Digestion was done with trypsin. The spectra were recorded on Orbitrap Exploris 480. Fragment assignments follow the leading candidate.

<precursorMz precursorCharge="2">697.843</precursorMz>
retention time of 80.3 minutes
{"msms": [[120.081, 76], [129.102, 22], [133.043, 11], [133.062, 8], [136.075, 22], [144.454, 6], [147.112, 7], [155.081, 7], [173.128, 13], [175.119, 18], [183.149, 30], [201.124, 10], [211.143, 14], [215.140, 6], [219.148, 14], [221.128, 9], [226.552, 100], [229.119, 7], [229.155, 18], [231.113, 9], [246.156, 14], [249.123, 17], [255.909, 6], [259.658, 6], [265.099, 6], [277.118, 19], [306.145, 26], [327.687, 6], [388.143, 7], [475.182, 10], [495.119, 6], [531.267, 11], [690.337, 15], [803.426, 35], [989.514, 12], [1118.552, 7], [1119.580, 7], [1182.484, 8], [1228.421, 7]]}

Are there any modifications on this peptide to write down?
No, nothing to report.

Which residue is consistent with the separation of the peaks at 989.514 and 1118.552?
The two peaks differ by 129.038; this matches glutamate (E), residue mass 129.043.

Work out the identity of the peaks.
y1 (175.119), y2 (246.156), y6 (690.337), y7 (803.426), y9 (989.514), y10 (1118.552), b2 (277.118), b3-H2O (388.143), b4-H2O (475.182), a2 (249.123), immonium F (120.081)

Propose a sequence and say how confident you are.
#1 EFESVISELDAR	near certain, 99%